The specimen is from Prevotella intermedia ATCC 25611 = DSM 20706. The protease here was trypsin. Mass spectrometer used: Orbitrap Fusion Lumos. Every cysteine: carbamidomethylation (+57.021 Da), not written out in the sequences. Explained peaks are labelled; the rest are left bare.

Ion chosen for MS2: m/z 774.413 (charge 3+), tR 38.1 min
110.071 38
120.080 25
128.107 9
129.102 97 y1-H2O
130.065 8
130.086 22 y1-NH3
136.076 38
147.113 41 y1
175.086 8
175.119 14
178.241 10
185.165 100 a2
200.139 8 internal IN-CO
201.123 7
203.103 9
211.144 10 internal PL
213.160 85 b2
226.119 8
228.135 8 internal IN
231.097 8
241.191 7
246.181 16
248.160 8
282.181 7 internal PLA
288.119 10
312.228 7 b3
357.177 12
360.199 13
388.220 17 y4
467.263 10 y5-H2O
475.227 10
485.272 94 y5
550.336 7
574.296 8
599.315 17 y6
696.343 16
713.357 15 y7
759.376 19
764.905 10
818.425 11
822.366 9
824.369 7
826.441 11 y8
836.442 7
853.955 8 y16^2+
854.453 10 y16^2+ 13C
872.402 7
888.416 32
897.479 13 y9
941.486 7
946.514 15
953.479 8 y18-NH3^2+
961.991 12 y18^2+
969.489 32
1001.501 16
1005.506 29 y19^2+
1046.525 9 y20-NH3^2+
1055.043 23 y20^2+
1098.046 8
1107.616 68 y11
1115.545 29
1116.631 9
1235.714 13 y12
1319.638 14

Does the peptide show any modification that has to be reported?
No modifications to list.

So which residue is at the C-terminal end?
Lysine (K)

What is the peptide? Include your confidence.
VLVSTDGNNWKPLAINNPPSGK
Posterior probability: 0.99
Probably mixed in: TEGFNIENAVDANR (2+, m/z 775.37): 175.119 [y1]; 231.097 [b2]; 288.119 [b3]; 360.199 [y3]; 475.227 [y4]; 574.296 [y5]; 759.376 [y7]; 888.416 [y8]; 1001.501 [y9]; 1115.545 [y10]; 1319.638 [y12]